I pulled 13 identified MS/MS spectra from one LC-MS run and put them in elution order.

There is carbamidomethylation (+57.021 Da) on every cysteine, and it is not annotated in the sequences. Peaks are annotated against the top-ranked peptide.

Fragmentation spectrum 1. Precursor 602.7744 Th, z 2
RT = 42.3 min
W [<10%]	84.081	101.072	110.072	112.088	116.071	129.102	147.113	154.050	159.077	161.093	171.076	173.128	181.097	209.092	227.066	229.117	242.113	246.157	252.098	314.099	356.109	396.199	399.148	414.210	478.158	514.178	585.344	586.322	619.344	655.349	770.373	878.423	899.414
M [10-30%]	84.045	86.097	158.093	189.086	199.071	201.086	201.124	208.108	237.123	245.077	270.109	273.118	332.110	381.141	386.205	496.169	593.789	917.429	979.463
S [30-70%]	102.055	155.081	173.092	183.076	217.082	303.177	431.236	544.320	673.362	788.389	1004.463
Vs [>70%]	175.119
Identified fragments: 175.12 -> y1 +R, 246.16 -> y2 +A, 303.18 -> y3 +G, 431.24 -> y4 +Q, 544.32 -> y5 +I, 673.36 -> y6 +E, 788.39 -> y7 +D, 917.43 -> y8 +E, 1004.46 -> y9 +S, 201.09 -> b2 +EA, 158.09 -> y1-NH3, 414.21 -> y4-NH3, 655.35 -> y6-H2O, 770.37 -> y7-H2O, 899.41 -> y8-H2O, 183.08 -> b2-H2O, 270.11 -> b3-H2O, 399.15 -> b4-H2O, 514.18 -> b5-H2O, 102.06 -> a1, 173.09 -> a2, 159.08 -> internal-AS, 189.09 -> internal-SE-CO, 199.07 -> internal-SE-H2O, 217.08 -> internal-SE, 227.07 -> internal-ED-H2O, 245.08 -> internal-ED, 314.10 -> internal-SED-H2O, 332.11 -> internal-SED, 84.05 -> Imm-E-H2O, 86.10 -> Imm-L/I, 101.07 -> Imm-Q, 112.09 -> Imm-R-NH3
Plausible peptides:
1) EASEDEIQGAR, very high
Chemical formula: C47H77N15O22 | Share of listed intensity explained: 77% | Bonds covered: 9 of 10 | Stretches of unproven order: E1-A2

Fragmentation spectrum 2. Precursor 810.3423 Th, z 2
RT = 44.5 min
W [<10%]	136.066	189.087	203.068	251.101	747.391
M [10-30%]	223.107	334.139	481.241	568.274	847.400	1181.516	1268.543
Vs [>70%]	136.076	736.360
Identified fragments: 481.24 -> y5, 568.27 -> y6 +S, 736.36 -> y8 +PA, 1181.52 -> y12, 1268.54 -> y13 +S, 189.09 -> b2 +TS, 847.40 -> y9-NH3, 334.14 -> b3-H2O, 203.07 -> internal-SD, 223.11 -> internal-SY-CO, 251.10 -> internal-SY, 136.08 -> Imm-Y
Plausible peptides:
1) TSYSSDDQPASGGGYK, high
Chemical formula: C67H98N18O29 | Share of listed intensity explained: 96% | Bonds covered: 6 of 15 | Stretches of unproven order: T1-S2, S5-Q8, P9-A10, G12-K16

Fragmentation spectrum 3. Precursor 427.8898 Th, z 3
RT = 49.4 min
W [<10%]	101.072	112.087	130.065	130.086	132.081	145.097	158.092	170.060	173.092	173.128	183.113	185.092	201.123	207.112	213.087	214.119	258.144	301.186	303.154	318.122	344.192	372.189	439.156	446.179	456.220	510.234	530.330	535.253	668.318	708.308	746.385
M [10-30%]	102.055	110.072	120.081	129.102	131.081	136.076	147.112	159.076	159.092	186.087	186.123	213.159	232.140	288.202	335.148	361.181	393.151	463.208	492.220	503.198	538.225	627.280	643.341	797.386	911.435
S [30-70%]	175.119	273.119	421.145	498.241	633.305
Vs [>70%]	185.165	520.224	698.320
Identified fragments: 175.12 -> y1 +R, 232.14 -> y2 +G, 361.18 -> y3 +E, 498.24 -> y4 +H, 627.28 -> y5 +E, 698.32 -> y6 +A, 797.39 -> y7 +V, 911.44 -> y8 +N, 456.22 -> y8^2, 535.25 -> y10^2 +SA, 213.16 -> b2 +VL, 158.09 -> y1-NH3, 185.17 -> a2, 273.12 -> internal-SAN, 372.19 -> internal-SANV, 102.06 -> Imm-E, 110.07 -> Imm-H, 112.09 -> Imm-R-NH3
Plausible peptides:
1) VLSANVAEHEGR, very high
Chemical formula: C53H88N18O19 | Share of listed intensity explained: 41% | Bonds covered: 9 of 11 | Stretches of unproven order: V1-L2, S3-A4

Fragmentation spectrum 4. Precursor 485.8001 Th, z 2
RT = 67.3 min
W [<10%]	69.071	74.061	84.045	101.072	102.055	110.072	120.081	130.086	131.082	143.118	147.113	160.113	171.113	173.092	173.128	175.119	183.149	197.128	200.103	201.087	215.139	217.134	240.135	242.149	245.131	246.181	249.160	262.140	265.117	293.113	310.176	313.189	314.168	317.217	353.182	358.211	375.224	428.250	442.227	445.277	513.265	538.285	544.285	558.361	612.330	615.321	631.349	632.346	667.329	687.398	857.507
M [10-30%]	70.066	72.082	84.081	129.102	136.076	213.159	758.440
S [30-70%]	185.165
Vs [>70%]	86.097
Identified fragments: 147.11 -> y1 +K, 246.18 -> y2 +V, 317.22 -> y3 +A, 445.28 -> y4 +Q, 558.36 -> y5 +L, 687.40 -> y6 +E, 758.44 -> y7 +A, 857.51 -> y8 +V, 213.16 -> b2 +IV, 129.10 -> y1-H2O, 130.09 -> y1-NH3, 428.25 -> y4-NH3, 185.17 -> a2, 143.12 -> internal-VA-CO, 171.11 -> internal-VA, 173.09 -> internal-AE-CO, 200.10 -> internal-QA, 201.09 -> internal-AE, 242.15 -> internal-LQ, 313.19 -> internal-LQA, 314.17 -> internal-AEL, 442.23 -> internal-AELQ, 72.08 -> Imm-V, 84.05 -> Imm-E-H2O, 84.08 -> Imm-K-NH3, 86.10 -> Imm-L/I, 101.07 -> Imm-Q, 102.06 -> Imm-E
Plausible peptides:
1) IVAELQAVK, very high
Chemical formula: C44H79N11O13 | Share of listed intensity explained: 73% | Bonds covered: 8 of 8 | Stretches of unproven order: none

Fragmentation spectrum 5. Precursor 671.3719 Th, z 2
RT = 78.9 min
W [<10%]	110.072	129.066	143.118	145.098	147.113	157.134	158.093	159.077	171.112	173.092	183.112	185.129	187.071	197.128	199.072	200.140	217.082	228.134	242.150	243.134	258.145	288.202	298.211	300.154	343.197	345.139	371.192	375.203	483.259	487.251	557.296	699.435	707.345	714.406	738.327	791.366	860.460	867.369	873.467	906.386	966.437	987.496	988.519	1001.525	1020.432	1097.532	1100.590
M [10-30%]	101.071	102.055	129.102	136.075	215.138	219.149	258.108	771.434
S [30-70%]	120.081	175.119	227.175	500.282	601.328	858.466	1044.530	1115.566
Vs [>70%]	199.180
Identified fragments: 175.12 -> y1 +R, 500.28 -> y4 +PID, 601.33 -> y5 +T, 714.41 -> y6 +I, 771.43 -> y7 +G, 858.47 -> y8 +S, 1044.53 -> y10 +GE, 1115.57 -> y11 +A, 227.18 -> b2 +LL, 298.21 -> b3 +A, 158.09 -> y1-NH3, 483.26 -> y4-NH3, 199.18 -> a2, 101.07 -> internal-AG-CO, 129.07 -> internal-AG, 143.12 -> internal-GI-CO, 157.13 -> internal-LA-CO, 159.08 -> internal-GE-CO, 171.11 -> internal-GI, 185.13 -> internal-LA, 187.07 -> internal-GE, 197.13 -> internal-IT-H2O, 199.07 -> internal-ES-H2O, 215.14 -> internal-IT, 217.08 -> internal-ES, 242.15 -> internal-LAG, 258.11 -> internal-AGE, 258.15 -> internal-SGI, 345.14 -> internal-AGES, 371.19 -> internal-LAGE, 102.06 -> Imm-E
Plausible peptides:
1) LLAGESGITPIDR, very high
Chemical formula: C58H100N16O20 | Share of listed intensity explained: 72% | Bonds covered: 8 of 12 | Stretches of unproven order: G4-E5, P10-D12

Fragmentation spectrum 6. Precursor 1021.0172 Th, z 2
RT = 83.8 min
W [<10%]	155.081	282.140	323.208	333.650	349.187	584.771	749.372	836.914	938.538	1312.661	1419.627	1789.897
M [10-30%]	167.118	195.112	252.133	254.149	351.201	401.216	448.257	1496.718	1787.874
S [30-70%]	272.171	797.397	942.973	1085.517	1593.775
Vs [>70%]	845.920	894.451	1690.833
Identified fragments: 272.17 -> y2 +PR, 401.22 -> y3 +E, 1085.52 -> y10, 1312.66 -> y13 +GGL, 1496.72 -> y15 +PS, 1593.78 -> y16 +P, 797.40 -> y16^2, 1690.83 -> y17 +P, 845.92 -> y17^2, 1787.87 -> y18 +P, 894.45 -> y18^2, 942.97 -> y19^2 +P, 254.15 -> b3 +VGP, 351.20 -> b4 +P, 448.26 -> b5 +P, 836.91 -> y17-H2O^2, 323.21 -> a4, 155.08 -> internal-GP, 167.12 -> internal-PP-CO, 195.11 -> internal-PP, 252.13 -> internal-GPP, 349.19 -> internal-GPPP
Plausible peptides:
1) VGPPPPPSGGLPGTLNSDEPR, high
Chemical formula: C89H141N25O30 | Share of listed intensity explained: 95% | Bonds covered: 9 of 20 | Stretches of unproven order: V1-G2, P7-S8, G9-L11, P12-D18, P20-R21

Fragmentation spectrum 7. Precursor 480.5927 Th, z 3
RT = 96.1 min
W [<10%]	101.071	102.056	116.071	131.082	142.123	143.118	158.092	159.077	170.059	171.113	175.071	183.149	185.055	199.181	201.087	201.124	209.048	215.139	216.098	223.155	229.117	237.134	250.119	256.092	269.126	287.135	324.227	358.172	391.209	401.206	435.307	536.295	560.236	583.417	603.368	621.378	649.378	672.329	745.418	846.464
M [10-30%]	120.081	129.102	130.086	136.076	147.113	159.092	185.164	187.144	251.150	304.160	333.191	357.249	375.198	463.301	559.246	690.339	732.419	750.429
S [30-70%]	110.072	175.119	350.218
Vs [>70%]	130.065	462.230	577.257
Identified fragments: 175.12 -> y1 +R, 304.16 -> y2 +E, 375.20 -> y3 +A, 462.23 -> y4 +S, 577.26 -> y5 +D, 690.34 -> y6 +L, 350.22 -> b3 +LVH, 463.30 -> b4 +L, 649.38 -> b5 +W, 750.43 -> b6 +T, 158.09 -> y1-NH3, 287.14 -> y2-NH3, 358.17 -> y3-NH3, 559.25 -> y5-H2O, 672.33 -> y6-H2O, 732.42 -> b6-H2O, 185.16 -> a2, 435.31 -> a4, 131.08 -> internal-SA-CO, 159.08 -> internal-SA, 187.14 -> internal-TL-CO, 201.09 -> internal-AE, 201.12 -> internal-LD-CO, 215.14 -> internal-TL, 223.16 -> internal-HL-CO, 229.12 -> internal-LD, 237.13 -> internal-VH, 251.15 -> internal-HL, 536.30 -> internal-VHLW, 102.06 -> Imm-E, 110.07 -> Imm-H, 159.09 -> Imm-W
Plausible peptides:
1) LVHLWTLDSAER, very high
Chemical formula: C65H102N18O19 | Share of listed intensity explained: 66% | Bonds covered: 9 of 11 | Stretches of unproven order: L1-H3

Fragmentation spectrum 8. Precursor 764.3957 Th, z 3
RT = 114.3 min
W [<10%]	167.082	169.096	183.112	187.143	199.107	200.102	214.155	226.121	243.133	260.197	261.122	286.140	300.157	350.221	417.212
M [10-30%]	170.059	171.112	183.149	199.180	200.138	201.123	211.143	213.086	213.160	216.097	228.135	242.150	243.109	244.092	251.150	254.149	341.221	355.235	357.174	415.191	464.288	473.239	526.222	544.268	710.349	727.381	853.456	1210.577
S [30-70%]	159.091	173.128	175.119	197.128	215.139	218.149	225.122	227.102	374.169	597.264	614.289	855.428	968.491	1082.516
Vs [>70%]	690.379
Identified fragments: 218.15 -> y2 +AK, 464.29 -> y4 +FV, 690.38 -> y6 +PE, 853.46 -> y7 +Y, 1082.52 -> y9 +DN, 1210.58 -> y10 +Q, 200.10 -> b2 +QA, 415.19 -> b4 +TN, 614.29 -> b6 +QA, 727.38 -> b7 +L, 855.43 -> b8 +Q, 200.14 -> y2-H2O, 201.12 -> y2-NH3, 526.22 -> b5-NH3, 597.26 -> b6-NH3, 710.35 -> b7-NH3, 355.24 -> internal-LQL, 374.17 -> internal-PEF, 473.24 -> internal-PEFV
Plausible peptides:
1) QATNQALQLLQDNYPEFVAK, very high
Chemical formula: C102H159N27O33 | Share of listed intensity explained: 45% | Bonds covered: 11 of 19 | Stretches of unproven order: Q1-A2, T3-N4, Q5-A6, D12-N13, P15-E16, F17-V18, A19-K20

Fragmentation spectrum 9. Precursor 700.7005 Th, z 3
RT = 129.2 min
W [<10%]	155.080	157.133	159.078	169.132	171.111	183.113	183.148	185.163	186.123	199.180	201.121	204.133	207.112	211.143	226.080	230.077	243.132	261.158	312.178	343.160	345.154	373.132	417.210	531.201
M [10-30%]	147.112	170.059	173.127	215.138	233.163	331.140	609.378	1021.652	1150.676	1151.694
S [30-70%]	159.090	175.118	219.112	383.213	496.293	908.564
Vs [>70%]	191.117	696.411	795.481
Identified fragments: 175.12 -> y1 +R, 312.18 -> y2 +H, 383.21 -> y3 +A, 496.29 -> y4 +L, 609.38 -> y5 +I, 696.41 -> y6 +S, 795.48 -> y7 +V, 908.56 -> y8 +I, 1021.65 -> y9 +L, 1150.68 -> y10 +E, 219.11 -> b2 +AF, 345.15 -> b4-H2O, 191.12 -> a2, 173.13 -> internal-SI-CO, 183.11 -> internal-SI-H2O, 201.12 -> internal-SI, 215.14 -> internal-EL-CO, 243.13 -> internal-EL, 331.14 -> internal-SGW, 373.13 -> internal-NEE, 159.09 -> Imm-W
Plausible peptides:
1) AFSGWGTNEELIVSILAHR, very high
Chemical formula: C95H146N26O28 | Share of listed intensity explained: 79% | Bonds covered: 11 of 18 | Stretches of unproven order: A1-F2, S3-E9

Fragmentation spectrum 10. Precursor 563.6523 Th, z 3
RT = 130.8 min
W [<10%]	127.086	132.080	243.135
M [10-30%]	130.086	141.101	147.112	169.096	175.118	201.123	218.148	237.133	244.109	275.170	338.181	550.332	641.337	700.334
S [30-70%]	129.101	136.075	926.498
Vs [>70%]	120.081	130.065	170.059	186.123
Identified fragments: 147.11 -> y1 +K, 218.15 -> y2 +A, 275.17 -> y3 +G, 700.33 -> y6 +DYF, 926.50 -> y8 +LL, 129.10 -> y1-H2O, 130.09 -> y1-NH3, 201.12 -> y2-NH3, 186.12 -> a2, 237.13 -> internal-HV, 338.18 -> internal-SLH, 120.08 -> Imm-F, 136.08 -> Imm-Y
Plausible peptides:
1) NVLSLHVLLDYFGAK, high
Chemical formula: C80H125N19O21 | Share of listed intensity explained: 58% | Bonds covered: 5 of 14 | Stretches of unproven order: N1-V7, D10-F12

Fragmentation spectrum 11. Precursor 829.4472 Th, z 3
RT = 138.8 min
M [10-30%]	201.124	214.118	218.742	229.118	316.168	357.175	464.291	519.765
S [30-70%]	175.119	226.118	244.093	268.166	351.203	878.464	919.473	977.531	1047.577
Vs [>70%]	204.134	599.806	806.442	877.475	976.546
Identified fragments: 204.13 -> y2 +GK, 351.20 -> y3 +F, 464.29 -> y4 +L, 806.44 -> y7 +VNE, 877.48 -> y8 +A, 976.55 -> y9 +V, 1047.58 -> y10 +A, 268.17 -> b3 +GLP, 214.12 -> internal-VN, 244.09 -> internal-NE, 357.18 -> internal-NEL
Plausible peptides:
1) GLPLGSGLGSSAASAAAAAVAVNELFGK, high
Chemical formula: C109H180N30O36 | Share of listed intensity explained: 62% | Bonds covered: 8 of 27 | Stretches of unproven order: G1-P3, L4-A18, V22-E24, G27-K28

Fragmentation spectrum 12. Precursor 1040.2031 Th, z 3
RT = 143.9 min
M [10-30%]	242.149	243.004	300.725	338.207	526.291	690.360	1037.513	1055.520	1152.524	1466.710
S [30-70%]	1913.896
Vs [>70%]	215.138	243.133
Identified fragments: 690.36 -> y5, 1037.51 -> y8 +EAF, 1152.52 -> y9 +D, 1466.71 -> y11 +WK, 1913.90 -> y15, 1055.52 -> y17^2 +PV, 243.13 -> b2 +EI, 338.21 -> b3-H2O, 215.14 -> a2, 242.15 -> internal-IQ
Plausible peptides:
1) EIIQPTIVDPVSFNVWKDEAFEIWSR, high
Chemical formula: C146H216N34O42 | Share of listed intensity explained: 88% | Bonds covered: 7 of 25 | Stretches of unproven order: E1-I2, I3-D9, P10-V11, S12-V15, W16-K17, E19-F21, E22-R26

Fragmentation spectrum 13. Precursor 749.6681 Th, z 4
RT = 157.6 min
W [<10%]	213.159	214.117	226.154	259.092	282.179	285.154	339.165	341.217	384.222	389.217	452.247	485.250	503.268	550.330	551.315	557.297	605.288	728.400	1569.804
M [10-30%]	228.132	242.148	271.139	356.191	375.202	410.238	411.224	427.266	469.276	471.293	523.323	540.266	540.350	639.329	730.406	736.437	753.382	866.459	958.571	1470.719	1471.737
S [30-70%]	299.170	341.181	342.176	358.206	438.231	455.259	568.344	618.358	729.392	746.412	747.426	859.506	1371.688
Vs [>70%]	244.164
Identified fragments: 244.16 -> y2 +PK, 358.21 -> y3 +N, 471.29 -> y4 +L, 618.36 -> y5 +F, 746.41 -> y6 +Q, 859.51 -> y7 +I, 958.57 -> y8 +V, 384.22 -> b4, 455.26 -> b5 +A, 568.34 -> b6 +I, 736.44 -> b8 +PA, 226.15 -> y2-H2O, 341.18 -> y3-NH3, 729.39 -> y6-NH3, 438.23 -> b5-NH3, 550.33 -> b6-H2O, 551.32 -> b6-NH3, 427.27 -> a5, 540.35 -> a6, 213.16 -> internal-VI, 214.12 -> internal-VN, 228.13 -> internal-NI, 242.15 -> internal-IQ, 259.09 -> internal-EE, 271.14 -> internal-GVN, 282.18 -> internal-AIP, 285.15 -> internal-VNA, 299.17 -> internal-NAI, 341.22 -> internal-VIQ, 342.18 -> internal-GVNA, 375.20 -> internal-NIF, 389.22 -> internal-IQF, 411.22 -> internal-PAIE, 540.27 -> internal-PAIEE, 639.33 -> internal-PAIEEV
Plausible peptides:
1) IGVNAIPAIEEVNIFKDDVVIQFLNPK, high
Chemical formula: C139H223N33O40 | Share of listed intensity explained: 76% | Bonds covered: 11 of 26 | Stretches of unproven order: I1-N4, P7-A8, I9-V19, P26-K27

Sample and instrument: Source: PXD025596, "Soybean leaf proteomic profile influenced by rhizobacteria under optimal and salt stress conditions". Sample species: Glycine max. The peptides come from proteins digested with trypsin. Instrument for these spectra: Q Exactive HF.